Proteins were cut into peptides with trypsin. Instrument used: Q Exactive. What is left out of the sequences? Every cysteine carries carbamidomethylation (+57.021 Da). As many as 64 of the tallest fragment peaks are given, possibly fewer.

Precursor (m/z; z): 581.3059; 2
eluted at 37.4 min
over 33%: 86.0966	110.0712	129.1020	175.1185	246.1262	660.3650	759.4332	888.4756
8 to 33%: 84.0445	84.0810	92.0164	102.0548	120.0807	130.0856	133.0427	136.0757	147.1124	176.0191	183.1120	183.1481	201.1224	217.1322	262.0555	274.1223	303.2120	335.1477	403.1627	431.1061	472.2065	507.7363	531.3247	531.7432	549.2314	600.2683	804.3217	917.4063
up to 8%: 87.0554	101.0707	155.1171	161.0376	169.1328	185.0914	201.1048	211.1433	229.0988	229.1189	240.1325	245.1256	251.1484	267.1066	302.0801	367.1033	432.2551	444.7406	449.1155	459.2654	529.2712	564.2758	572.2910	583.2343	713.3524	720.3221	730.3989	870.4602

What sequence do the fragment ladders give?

For precursor m/z 581.3059 and charge 2+: neutral mass 1160.597 Da.

The y series goes from the C-terminus, and its starting value is water plus a proton (19.018):
y1 175.1185: +156.1007 = R
y2 303.2120: +128.0935 = K
y3 432.2551: +129.0431 = E
y4 531.3247: +99.0696 = V
y5 660.3650: +129.0403 = E
y6 759.4332: +99.0682 = V
y7 888.4756: +129.0424 = E
The whole peptide (MH+) lies 273.13 above the last y ion, matching a gap, perhaps C(+57.02) + L/I, or S + W

b ions in order from the N-terminus, measured from a proton (1.007):
b2 274.1223: +273.1150 = a gap, perhaps C(+57.02) + L/I, or S + W
b3 403.1627: +129.0404 = E

So far the sequence reads <gap 273.1150>EVEVEKR, with masses in place of the unread parts.

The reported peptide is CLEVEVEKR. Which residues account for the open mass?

C(cam)L weighs 273.115, for the gap of 273.1150.
The whole peptide comes to 1160.586 Da, against 1160.597 measured.

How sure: highly likely
Peak labels: y1 = 175.12; y2 = 303.21; y3 = 432.26; y4 = 531.32; y5 = 660.37; y6 = 759.43; y7 = 888.48; y7 2+ = 444.74; b2 = 274.12; b3 = 403.16; y7-H2O = 870.46; a1 = 133.04; a2 = 246.13; p-H2O 2+ = 572.29; int EV-CO = 201.12; int EV = 229.12; imm(E-H2O) = 84.04; imm(K-NH3) = 84.08; imm(L/I) = 86.10; imm(E) = 102.05